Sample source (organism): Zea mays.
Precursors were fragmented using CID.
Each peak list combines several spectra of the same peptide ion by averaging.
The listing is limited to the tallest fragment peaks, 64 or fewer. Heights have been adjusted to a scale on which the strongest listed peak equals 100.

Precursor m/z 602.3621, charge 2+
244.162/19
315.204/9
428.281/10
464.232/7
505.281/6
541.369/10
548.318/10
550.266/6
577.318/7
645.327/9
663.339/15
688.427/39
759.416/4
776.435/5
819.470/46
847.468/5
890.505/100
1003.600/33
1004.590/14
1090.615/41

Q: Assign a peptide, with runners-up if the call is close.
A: ISIAMFLLAPK
P(correct): 0.99
Could also be: none found

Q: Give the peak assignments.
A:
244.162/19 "y2"
315.204/9 "y3"
428.281/10 "y4"
464.232/7 "?"
505.281/6 "internal MFLL"
541.369/10 "y5"
548.318/10 "?"
550.266/6 "?"
577.318/7 "?"
645.327/9 "b6-18"
663.339/15 "b6"
688.427/39 "y6"
759.416/4 "?"
776.435/5 "b7"
819.470/46 "y7"
847.468/5 "?"
890.505/100 "y8"
1003.600/33 "y9"
1004.590/14 "y9+i"
1090.615/41 "y10"

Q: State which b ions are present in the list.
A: b6 and b7.

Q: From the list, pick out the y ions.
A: y2, y3, y4, y5, y6, y7, y8, y9 and y10.